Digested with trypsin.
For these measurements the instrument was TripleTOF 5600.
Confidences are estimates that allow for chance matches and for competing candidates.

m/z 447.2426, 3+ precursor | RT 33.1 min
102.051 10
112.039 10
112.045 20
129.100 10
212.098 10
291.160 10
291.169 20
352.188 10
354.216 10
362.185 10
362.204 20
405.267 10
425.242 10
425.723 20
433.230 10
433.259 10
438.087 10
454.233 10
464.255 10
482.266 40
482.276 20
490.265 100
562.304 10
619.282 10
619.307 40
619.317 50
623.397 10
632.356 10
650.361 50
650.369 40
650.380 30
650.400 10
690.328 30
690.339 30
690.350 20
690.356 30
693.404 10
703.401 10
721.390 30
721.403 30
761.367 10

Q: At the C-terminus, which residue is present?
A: Lysine (K).

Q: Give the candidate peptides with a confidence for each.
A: KGPAAGPAAEGAAGSK
ID confidence: 0.99

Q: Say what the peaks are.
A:
y_3: 291.169
y_4: 362.204
y_6: 490.265
y_7: 619.307
y_8: 690.339
y_9: 761.367
b_4: 354.216
b_5: 425.242
b_6: 482.276
b_8: 650.361
b_9: 721.403
b_10^2: 425.723
b_11^2: 454.233
b_6-18: 464.255
b_7-17: 562.304
b_8-18: 632.356
b_9-18: 703.401
a_9: 693.404

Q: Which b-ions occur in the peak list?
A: b4, b5, b6, b8, b9, b10 and b11.

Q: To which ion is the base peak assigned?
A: That's y_6 at m/z 490.265, in other words the last 6 residues (GAAGSK), charge 1+.